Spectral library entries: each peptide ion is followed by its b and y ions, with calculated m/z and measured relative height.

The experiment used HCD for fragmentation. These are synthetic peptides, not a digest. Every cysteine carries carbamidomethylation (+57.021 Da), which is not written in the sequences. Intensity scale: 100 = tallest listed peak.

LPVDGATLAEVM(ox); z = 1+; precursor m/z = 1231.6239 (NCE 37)
```text
166.053(100.0) (y1)
211.144(94.3) (b2)
265.122(83.9) (y2)
310.213(41.6) (b3)
394.164(3.3) (y3)
425.239(64.6) (b4)
482.261(32.7) (b5)
553.298(58.6) (b6)
654.346(76.2) (b7)
767.430(13.7) (b8)
838.467(9.5) (b9)
967.509(5.2) (b10)
```

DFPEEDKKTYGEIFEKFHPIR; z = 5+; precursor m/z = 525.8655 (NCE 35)
```text
175.119(100.0) (y1)
193.132(13.7) (y3^2)
261.661(10.9) (y4^2)
263.103(13.0) (b2)
288.203(5.7) (y2)
335.195(7.4) (y5^2)
358.535(5.1) (y8^3)
385.256(55.8) (y3)
396.229(5.4) (y9^3)
399.243(14.5) (y6^2)
463.764(12.2) (y7^2)
512.605(2.9) (y12^3)
522.315(26.2) (y4)
546.288(5.6) (y13^3)
593.840(11.0) (y9^2)
631.684(10.5) (y15^3)
658.362(3.9) (y10^2)
669.383(16.5) (y5)
686.872(13.8) (y11^2)
713.041(4.9) (y17^3)
756.055(8.4) (y18^3)
768.404(8.3) (y12^2)
797.478(6.4) (y6)
818.928(7.8) (y13^2)
926.521(4.1) (y7)
1073.589(3.3) (y8)
```

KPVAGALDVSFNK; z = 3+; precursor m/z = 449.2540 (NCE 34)
```text
147.113(8.0) (y1)
226.155(5.7) (b2)
248.132(0.6) (y4^2)
261.156(36.3) (y2)
325.223(10.6) (b3)
376.719(0.5) (b8^2)
396.261(5.9) (b4)
408.224(16.7) (y3)
453.282(18.8) (b5)
495.256(57.8) (y4)
524.319(100.0) (b6)
594.325(19.9) (y5)
637.403(15.7) (b7)
709.352(24.0) (y6)
752.430(33.1) (b8)
822.436(0.9) (y7)
851.499(0.7) (b9)
```

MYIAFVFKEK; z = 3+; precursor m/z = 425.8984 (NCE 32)
```text
147.113(34.0) (y1)
295.111(23.0) (b2)
325.697(4.8) (y5^2)
399.231(14.6) (y6^2)
404.250(35.7) (y3)
408.195(6.9) (b3)
434.750(16.2) (y7^2)
479.232(5.4) (b4)
491.292(5.3) (y8^2)
551.319(87.6) (y4)
572.824(6.7) (y9^2)
650.387(45.8) (y5)
797.456(60.9) (y6)
868.493(100.0) (y7)
981.577(8.3) (y8)
```

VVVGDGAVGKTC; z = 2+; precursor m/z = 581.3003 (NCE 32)
```text
179.048(8.3) (y1)
199.144(100.0) (b2)
280.096(12.1) (y2)
298.213(7.3) (b3)
318.163(0.6) (y6^2)
346.673(0.3) (y7^2)
355.234(3.1) (b4)
404.187(3.3) (y8^2)
408.191(9.5) (y3)
432.698(5.9) (y9^2)
465.213(49.8) (y4)
470.261(0.6) (b5)
482.232(11.4) (y10^2)
527.282(0.8) (b6)
531.766(0.8) (y11^2)
564.281(24.7) (y5)
598.320(2.5) (b7)
635.318(10.1) (y6)
692.340(20.7) (y7)
807.367(20.4) (y8)
864.388(59.5) (y9)
963.456(40.0) (y10)
983.552(0.8) (b11)
1062.525(2.1) (y11)
```

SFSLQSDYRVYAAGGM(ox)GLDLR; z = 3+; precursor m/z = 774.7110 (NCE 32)
```text
175.119(33.9) (y1)
235.108(75.7) (b2)
288.203(100.0) (y2)
322.140(70.9) (b3)
403.230(6.5) (y3)
435.224(9.1) (b4)
542.757(6.5) (b9^2)
573.336(16.5) (y5)
697.864(15.1) (y13^2)
777.392(14.3) (y7)
779.396(51.2) (y14^2)
834.414(22.8) (y8)
836.909(11.5) (y15^2)
880.425(48.3) (y16^2)
905.451(16.9) (y9)
944.455(47.2) (y17^2)
976.488(16.5) (y10)
1000.997(12.5) (y18^2)
1044.513(55.6) (y19^2)
1183.574(8.6) (b10)
```

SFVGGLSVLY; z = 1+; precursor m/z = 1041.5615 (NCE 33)
```text
235.108(100.0) (b2)
295.165(39.2) (y2)
334.176(54.8) (b3)
391.198(22.3) (b4)
448.219(77.9) (b5)
561.303(79.2) (b6)
648.335(56.0) (b7)
747.404(32.7) (b8)
860.488(9.9) (b9)
```

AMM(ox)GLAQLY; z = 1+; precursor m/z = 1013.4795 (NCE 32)
```text
182.081(26.3) (y1)
203.085(11.3) (b2)
295.165(19.6) (y2)
350.120(29.5) (b3)
407.142(97.2) (b4)
423.224(7.8) (y3)
494.261(4.4) (y4)
520.226(100.0) (b5)
591.263(76.5) (b6)
719.321(46.3) (b7)
832.406(25.9) (b8)
```

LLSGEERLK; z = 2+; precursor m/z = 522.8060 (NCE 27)
```text
147.113(2.7) (y1)
227.175(30.2) (b2)
260.197(0.7) (y2)
314.207(4.4) (b3)
366.206(1.2) (y6^2)
393.211(0.4) (b7^2)
409.722(36.0) (y7^2)
416.298(2.7) (y3)
449.753(0.7) (b8^2)
466.264(23.4) (y8^2)
500.271(0.8) (b5)
545.341(5.0) (y4)
629.314(0.5) (b6)
674.383(2.4) (y5)
731.405(13.3) (y6)
785.415(1.3) (b7)
818.437(100.0) (y7)
898.499(2.3) (b8)
931.521(6.8) (y8)
```

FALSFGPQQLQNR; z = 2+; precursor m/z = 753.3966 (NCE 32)
```text
175.119(8.1) (y1)
219.113(55.2) (b2)
289.162(11.1) (y2)
332.197(8.8) (b3)
417.220(16.8) (y3)
419.229(7.7) (b4)
442.241(18.4) (y7^2)
470.752(10.0) (y8^2)
530.305(16.4) (y4)
544.286(7.8) (y9^2)
566.297(0.9) (b5)
587.802(2.7) (y10^2)
623.319(1.2) (b6)
644.344(1.8) (y11^2)
658.363(14.4) (y5)
786.422(5.9) (y6)
848.430(1.1) (b8)
883.474(50.6) (y7)
940.496(100.0) (y8)
1087.564(40.9) (y9)
1089.573(3.4) (b10)
1174.596(46.1) (y10)
1287.680(7.8) (y11)
1358.718(2.3) (y12)
```

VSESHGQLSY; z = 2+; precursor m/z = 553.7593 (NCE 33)
```text
182.081(100.0) (y1)
187.108(15.9) (b2)
269.113(79.2) (y2)
316.150(0.5) (b3)
363.164(9.8) (b7^2)
382.197(2.9) (y3)
403.182(0.6) (b4)
419.706(2.9) (b8^2)
463.222(5.6) (b9^2)
504.225(0.5) (y9^2)
510.256(0.4) (y4)
540.241(7.7) (b5)
567.277(0.4) (y5)
597.263(7.3) (b6)
704.336(2.8) (y6)
725.321(37.9) (b7)
791.368(3.6) (y7)
838.405(23.2) (b8)
920.411(3.8) (y8)
925.437(8.5) (b9)
1007.443(10.7) (y9)
```